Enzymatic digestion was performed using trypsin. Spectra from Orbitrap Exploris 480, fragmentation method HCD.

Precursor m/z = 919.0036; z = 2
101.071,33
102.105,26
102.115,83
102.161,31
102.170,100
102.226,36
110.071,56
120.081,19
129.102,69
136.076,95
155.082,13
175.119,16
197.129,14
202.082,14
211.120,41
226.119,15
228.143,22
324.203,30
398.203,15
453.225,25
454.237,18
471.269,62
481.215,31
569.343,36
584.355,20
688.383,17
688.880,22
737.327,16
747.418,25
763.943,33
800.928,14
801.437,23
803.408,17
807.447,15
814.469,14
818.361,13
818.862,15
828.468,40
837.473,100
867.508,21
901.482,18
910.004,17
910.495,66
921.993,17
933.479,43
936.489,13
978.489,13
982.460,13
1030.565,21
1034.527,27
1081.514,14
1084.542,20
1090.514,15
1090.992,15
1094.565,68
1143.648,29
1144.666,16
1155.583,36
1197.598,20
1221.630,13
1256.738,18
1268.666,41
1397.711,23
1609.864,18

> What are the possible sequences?
ARLVELANYLLNREY (confidence 99%)

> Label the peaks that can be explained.
1084.542 y8+, 1155.583 y9+, 1268.666 y10+, 1397.711 y11+, 1609.864 y13+, 228.143 b2+, 569.343 b5+, 867.508 b8+, 1030.565 b9+, 1143.648 b10+, 1256.738 b11+, 763.943 b13++, 828.468 b14++, 211.120 b2-NH3+, 324.203 b3-NH3+, 910.004 precursor-H2O++, 910.495 precursor-NH3++, 136.076 immonium Y